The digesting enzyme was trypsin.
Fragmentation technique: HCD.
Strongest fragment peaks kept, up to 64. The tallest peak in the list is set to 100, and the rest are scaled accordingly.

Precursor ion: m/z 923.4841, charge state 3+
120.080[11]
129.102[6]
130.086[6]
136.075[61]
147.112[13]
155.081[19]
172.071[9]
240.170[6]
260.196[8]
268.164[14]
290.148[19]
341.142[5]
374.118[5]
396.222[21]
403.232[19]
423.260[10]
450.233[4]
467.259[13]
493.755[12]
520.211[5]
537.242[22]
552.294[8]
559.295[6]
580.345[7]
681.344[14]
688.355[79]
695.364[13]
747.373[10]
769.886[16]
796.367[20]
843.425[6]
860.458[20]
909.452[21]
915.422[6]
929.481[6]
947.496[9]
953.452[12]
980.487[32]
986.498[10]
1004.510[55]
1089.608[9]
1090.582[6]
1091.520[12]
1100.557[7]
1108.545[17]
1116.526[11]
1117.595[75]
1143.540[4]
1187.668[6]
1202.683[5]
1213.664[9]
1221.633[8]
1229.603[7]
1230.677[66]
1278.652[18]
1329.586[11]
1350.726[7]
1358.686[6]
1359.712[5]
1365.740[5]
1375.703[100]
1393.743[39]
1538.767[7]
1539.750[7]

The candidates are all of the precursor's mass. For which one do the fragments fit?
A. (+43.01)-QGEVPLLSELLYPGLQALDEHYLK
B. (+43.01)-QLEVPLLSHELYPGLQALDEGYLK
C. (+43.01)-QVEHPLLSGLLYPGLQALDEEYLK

C. The matched b and y ions number 4 for A, 4 for B and 24 for C.

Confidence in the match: 99%
Fragment assignments: y1-H2O 129.102, y1-NH3 130.086, imm(Y) 136.075, y1 147.112, PG internal 155.081, b1 172.071, y2 260.196, PGL internal 268.164, DEE internal 374.118, PGLQ internal 396.222, y3 423.260, PGLQA internal 467.259, b9-H2O 2+ 493.755, b4-NH3 520.211, b4 537.242, b10 2+ 559.295, PGLQAL internal 580.345, y5 681.344, y12 2+ 688.355, b6 747.373, y13 2+ 769.886, y6 796.367, b7-NH3 843.425, b7 860.458, y7 909.452, b8-H2O 929.481, b8 947.496, y8 980.487, b9-H2O 986.498, b9 1004.510, y9-NH3 1091.520, y9 1108.545, b10 1117.595, a11 1202.683, y10 1221.633, b11 1230.677, y11 1278.652, y12-NH3 1358.686, a12 1365.740, y12 1375.703, b12 1393.743, y13 1538.767